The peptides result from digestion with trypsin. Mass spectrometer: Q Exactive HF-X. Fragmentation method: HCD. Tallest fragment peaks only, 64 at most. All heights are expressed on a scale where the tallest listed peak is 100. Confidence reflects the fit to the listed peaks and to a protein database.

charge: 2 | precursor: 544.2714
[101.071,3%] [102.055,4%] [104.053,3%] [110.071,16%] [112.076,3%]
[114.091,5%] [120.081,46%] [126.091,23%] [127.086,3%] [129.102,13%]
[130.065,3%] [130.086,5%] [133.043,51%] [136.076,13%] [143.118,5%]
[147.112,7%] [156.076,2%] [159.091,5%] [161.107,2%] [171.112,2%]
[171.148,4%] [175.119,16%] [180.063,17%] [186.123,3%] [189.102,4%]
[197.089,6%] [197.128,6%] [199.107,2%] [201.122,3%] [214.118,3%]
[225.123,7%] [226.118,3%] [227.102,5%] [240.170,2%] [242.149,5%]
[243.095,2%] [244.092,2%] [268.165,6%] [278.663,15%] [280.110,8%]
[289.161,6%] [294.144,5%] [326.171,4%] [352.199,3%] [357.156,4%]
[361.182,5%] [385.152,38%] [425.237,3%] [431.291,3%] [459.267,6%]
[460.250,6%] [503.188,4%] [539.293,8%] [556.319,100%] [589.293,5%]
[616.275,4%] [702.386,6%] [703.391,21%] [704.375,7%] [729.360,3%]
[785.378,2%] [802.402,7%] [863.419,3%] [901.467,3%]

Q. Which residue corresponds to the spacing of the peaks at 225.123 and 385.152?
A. The gap comes to 160.029. The residue that fits is cysteine (C) with carbamidomethylation, residue mass 160.031.

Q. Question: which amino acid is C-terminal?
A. Arginine, R.

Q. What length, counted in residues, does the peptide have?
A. A total of 8 residues.

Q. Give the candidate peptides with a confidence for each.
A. (-17.03)-QLC(+57.02)FPK(+42.01)NR
ID confidence: almost certain, 99%

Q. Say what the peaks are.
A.
- 175.119: y1
- 289.161: y2
- 459.267: y3
- 556.319: y4
- 278.663: y4²⁺
- 703.391: y5
- 352.199: y5²⁺
- 863.419: y6
- 225.123: b2
- 385.152: b3
- 539.293: y4-NH3
- 197.128: a2
- 357.156: a3
- 240.170: internal-PK(+42.01)-CO
- 268.165: internal-PK(+42.01)
- 101.071: imm Q
- 120.081: imm F
- 126.091: imm K(ac)-NH3
- 133.043: imm C(cam)
- 143.118: imm K(ac)

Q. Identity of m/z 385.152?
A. The ion at m/z 385.152 is b3, corresponding to the first 3 residues (QLC), charge 1+.

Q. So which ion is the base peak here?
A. The ion y4 gives the peak at m/z 556.319; it corresponds to the last 4 residues (PKNR), charge 1+.

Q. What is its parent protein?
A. Exonuclease (SCO6341, O86610), residues 208 to 215.